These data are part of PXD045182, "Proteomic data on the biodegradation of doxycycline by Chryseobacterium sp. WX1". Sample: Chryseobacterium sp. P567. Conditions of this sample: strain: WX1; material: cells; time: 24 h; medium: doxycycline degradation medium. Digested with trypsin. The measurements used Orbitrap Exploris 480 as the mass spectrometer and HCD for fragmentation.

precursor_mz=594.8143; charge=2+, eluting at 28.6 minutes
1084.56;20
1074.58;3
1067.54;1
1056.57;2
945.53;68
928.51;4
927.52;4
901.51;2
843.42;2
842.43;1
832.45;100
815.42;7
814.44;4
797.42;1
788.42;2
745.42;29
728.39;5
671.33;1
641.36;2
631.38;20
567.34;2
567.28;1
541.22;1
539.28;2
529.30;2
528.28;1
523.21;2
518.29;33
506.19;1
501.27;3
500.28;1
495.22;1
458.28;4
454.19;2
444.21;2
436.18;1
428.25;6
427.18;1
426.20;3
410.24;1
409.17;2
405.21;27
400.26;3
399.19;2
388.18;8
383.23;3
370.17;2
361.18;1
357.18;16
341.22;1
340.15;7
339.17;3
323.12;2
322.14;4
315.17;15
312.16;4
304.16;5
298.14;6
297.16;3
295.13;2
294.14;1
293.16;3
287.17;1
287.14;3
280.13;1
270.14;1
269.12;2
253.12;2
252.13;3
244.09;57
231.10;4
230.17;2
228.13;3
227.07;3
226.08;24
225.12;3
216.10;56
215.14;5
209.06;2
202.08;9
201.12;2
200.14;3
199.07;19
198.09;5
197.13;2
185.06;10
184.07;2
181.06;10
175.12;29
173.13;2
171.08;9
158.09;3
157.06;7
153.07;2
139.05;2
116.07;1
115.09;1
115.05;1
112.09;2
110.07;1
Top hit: NELSNLITER, near certain
Chemical formula: C49H85N15O19 | Error: -0.5 ppm | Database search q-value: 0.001 | Protein match: PA2169 family four-helix-bundle protein (EU348_09860, A0A411DMF9) | Residues: 54-63 | Neutral mass: 1187.614 Da | Order not fixed by the main ion series: none
Labelled peaks:
  175.12 y1+
  304.16 y2+
  405.21 y3+
  518.29 y4+
  631.38 y5+
  745.42 y6+
  832.45 y7+
  945.53 y8+
  1074.58 y9+
  244.09 b2+
  357.18 b3+
  444.21 b4+
  671.33 b6+
  158.09 y1-NH3+
  287.14 y2-NH3+
  388.18 y3-NH3+
  500.28 y4-H2O+
  501.27 y4-NH3+
  728.39 y6-NH3+
  814.44 y7-H2O+
  815.42 y7-NH3+
  927.52 y8-H2O+
  928.51 y8-NH3+
  1056.57 y9-H2O+
  226.08 b2-H2O+
  227.07 b2-NH3+
  339.17 b3-H2O+
  340.15 b3-NH3+
  426.20 b4-H2O+
  427.18 b4-NH3+
  541.22 b5-NH3+
  216.10 a2+
  173.13 internal LS-CO
  184.07 internal SN-H2O
  197.13 internal IT-H2O
  200.14 internal NL-CO
  201.12 internal LS
  202.08 internal SN
  215.14 internal IT
  228.13 internal NL
  231.10 internal TE
  297.16 internal LSN-H2O
  315.17 internal LSN
  341.22 internal NLI
  428.25 internal LSNL
  112.09 immonium R-NH3